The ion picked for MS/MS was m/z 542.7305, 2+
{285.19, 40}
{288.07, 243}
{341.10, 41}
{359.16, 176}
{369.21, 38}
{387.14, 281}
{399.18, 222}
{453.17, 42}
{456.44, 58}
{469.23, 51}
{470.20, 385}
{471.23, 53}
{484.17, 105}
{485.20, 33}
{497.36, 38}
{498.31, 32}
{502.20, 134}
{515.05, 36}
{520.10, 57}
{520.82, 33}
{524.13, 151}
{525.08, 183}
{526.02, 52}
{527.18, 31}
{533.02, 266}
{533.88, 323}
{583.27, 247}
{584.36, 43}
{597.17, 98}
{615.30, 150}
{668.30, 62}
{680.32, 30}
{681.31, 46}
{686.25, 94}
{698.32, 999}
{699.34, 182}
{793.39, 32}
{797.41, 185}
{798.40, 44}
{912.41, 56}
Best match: N[+0.9840]GDVDLANHE
Estimated confidence: 0.99
Also possible: none in contention
Molecular formula: C43H65N13O20
Calculated mass: 1083.4469 Da
Explained intensity: 80%
Order not fixed by the main ion series: N1-G2, H9-E10
Labelled peaks:
m/z 285.19: y2
m/z 399.18: y3
m/z 470.20: y4
m/z 583.27: y5
m/z 698.32: y6
m/z 797.41: y7
m/z 912.41: y8
m/z 288.07: b3
m/z 387.14: b4
m/z 502.20: b5
m/z 615.30: b6
m/z 686.25: b7
m/z 453.17: y4-NH3
m/z 680.32: y6-H2O
m/z 681.31: y6-NH3
m/z 369.21: b4-H2O
m/z 484.17: b5-H2O
m/z 597.17: b6-H2O
m/z 668.30: b7-H2O
m/z 359.16: a4
m/z 533.88: precursor-H2O++
m/z 471.23: y4 M+1
m/z 584.36: y5 M+1
m/z 699.34: y6 M+1
m/z 798.40: y7 M+1

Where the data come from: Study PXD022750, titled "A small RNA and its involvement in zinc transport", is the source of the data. Species: Haloferax volcanii. Proteins were digested with trypsin. The measurements used LTQ Orbitrap Velos as the mass spectrometer and CID for fragmentation. MS2 resolution: low (0.5 m/z tolerance).